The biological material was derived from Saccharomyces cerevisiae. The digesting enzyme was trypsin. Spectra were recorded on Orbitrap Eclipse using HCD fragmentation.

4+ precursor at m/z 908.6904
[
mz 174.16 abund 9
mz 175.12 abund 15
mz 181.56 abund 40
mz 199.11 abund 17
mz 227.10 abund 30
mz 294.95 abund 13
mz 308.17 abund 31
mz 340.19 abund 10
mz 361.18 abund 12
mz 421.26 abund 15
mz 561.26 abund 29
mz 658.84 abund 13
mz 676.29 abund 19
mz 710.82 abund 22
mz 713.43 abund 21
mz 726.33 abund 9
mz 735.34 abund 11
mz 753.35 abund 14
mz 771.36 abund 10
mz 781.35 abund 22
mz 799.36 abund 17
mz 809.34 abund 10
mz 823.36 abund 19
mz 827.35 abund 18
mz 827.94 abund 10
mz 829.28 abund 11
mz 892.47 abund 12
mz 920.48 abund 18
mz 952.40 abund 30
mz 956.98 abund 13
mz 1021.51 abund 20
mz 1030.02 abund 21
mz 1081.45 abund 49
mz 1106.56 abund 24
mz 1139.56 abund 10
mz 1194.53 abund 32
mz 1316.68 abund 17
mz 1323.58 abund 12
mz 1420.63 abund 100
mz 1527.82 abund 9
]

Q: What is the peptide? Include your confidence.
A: VAHLFNTHPGLEPIQEEEK[Acetyl]PEIEEFDAEGER
Confidence in the match: 99%

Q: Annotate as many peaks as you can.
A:
* 1420.63 = y12
* 1081.45 = y9
* 1194.53 = y10
* 308.17 = b3
* 952.40 = y8
* 227.10 = int. EP
* 561.26 = y5
* 1106.56 = b19++
* 710.82 = y12++
* 1021.51 = b18++
* 676.29 = y6
* 823.36 = y7
* 920.48 = b8
* 1316.68 = b12
* 199.11 = int. EP-CO
* 421.26 = b4
* 175.12 = y1
* 658.84 = b12++
* 956.98 = b17++
* 892.47 = b16++
* 361.18 = y3
* 1323.58 = y11
* 827.94 = b15++
* 340.19 = int. LEP
* 726.33 = int. PIQEEE

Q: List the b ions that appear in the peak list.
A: b3, b4, b8, b12, b15, b16, b17, b18 and b19.

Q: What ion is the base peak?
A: The ion y12 gives the peak at m/z 1420.63; it corresponds to the last 12 residues (PEIEEFDAEGER), charge 1+.

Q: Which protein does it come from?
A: Fimbrin (SAC6, P32599), residues 382 to 412.